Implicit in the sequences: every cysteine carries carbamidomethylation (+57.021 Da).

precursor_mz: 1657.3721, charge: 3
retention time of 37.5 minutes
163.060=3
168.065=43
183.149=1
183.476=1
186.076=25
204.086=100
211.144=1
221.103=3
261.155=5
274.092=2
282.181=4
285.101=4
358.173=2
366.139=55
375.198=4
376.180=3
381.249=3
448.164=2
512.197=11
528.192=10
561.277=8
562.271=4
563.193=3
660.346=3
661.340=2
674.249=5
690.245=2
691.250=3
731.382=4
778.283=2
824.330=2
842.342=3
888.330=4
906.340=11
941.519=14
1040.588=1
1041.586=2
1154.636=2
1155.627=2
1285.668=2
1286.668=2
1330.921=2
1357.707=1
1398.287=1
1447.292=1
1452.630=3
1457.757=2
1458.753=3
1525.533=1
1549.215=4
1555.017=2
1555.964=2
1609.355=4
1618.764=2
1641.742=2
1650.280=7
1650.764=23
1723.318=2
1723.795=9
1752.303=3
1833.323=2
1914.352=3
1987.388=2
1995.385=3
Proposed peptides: none found

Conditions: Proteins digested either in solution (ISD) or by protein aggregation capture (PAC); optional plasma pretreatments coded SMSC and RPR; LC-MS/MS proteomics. The enzyme used for digestion was trypsin. Note that fragmentation was by HCD.